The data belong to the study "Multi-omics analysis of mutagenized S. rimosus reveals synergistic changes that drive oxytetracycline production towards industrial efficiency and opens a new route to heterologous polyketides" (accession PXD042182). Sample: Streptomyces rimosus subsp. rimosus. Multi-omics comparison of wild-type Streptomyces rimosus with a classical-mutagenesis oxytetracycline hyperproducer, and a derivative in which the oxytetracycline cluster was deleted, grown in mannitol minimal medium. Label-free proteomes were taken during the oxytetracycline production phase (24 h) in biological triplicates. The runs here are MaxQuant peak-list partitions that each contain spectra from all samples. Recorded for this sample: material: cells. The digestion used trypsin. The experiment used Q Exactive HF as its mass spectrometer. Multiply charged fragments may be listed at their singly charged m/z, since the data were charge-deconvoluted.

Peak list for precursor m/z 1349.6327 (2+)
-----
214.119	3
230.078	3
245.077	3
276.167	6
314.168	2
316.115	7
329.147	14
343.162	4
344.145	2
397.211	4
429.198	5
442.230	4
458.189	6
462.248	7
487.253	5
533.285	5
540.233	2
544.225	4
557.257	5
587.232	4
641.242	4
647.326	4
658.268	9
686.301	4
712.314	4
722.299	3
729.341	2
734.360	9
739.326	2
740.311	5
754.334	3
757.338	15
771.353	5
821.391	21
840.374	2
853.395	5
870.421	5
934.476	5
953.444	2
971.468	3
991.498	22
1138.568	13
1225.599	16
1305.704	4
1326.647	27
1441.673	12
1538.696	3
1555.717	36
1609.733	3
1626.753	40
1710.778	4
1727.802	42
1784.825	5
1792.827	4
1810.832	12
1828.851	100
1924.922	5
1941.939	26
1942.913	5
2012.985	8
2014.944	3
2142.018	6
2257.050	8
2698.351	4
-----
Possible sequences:
1) VNDLDEAITTANDTSFGLSSNAWTR (very high, 99%)
Mods: none | Chemical formula: C114H176N32O44 | Theoretical neutral mass: 2697.2518 Da | Precursor error: -0.4 ppm | Share of listed intensity explained: 87% | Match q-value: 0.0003 | From protein: Succinate-semialdehyde dehydrogenase (NADP(+)) 1 (gabD1, A0ABY3YVQ3) | Residues: 378-402 | Organism: Streptomyces rimosus | Neutral mass: 2697.251 Da
Fragment assignments: 214.12: b2, 230.08: internal ND, 245.08: internal DE, 276.17: y2, 316.12: internal DEA, 329.15: b3, 343.16: internal NDL, 344.15: internal DLD, 429.20: internal LDEA, 442.23: b4, 458.19: internal NDLD, 462.25: y3, 533.29: y4, 540.23: b5-NH3, 557.26: b5, 647.33: y5, 686.30: b6, 729.34: a7, 734.36: y6, 739.33: b7-H2O, 740.31: b7-NH3, 757.34: b7, 821.39: y7, 853.40: b8-NH3, 870.42: b8, 934.48: y8, 971.47: b9, 991.50: y9, 1138.57: y10, 1225.60: y11, 1326.65: y12, 1441.67: y13, 1538.70: y14-NH3, 1555.72: y14, 1609.73: y15-NH3, 1626.75: y15, 1710.78: y16-NH3, 1727.80: y16, 1810.83: y17-H2O, 1828.85: y17, 1924.92: y18-NH3, 1941.94: y18, 2012.99: y19, 2142.02: y20, 2257.05: y21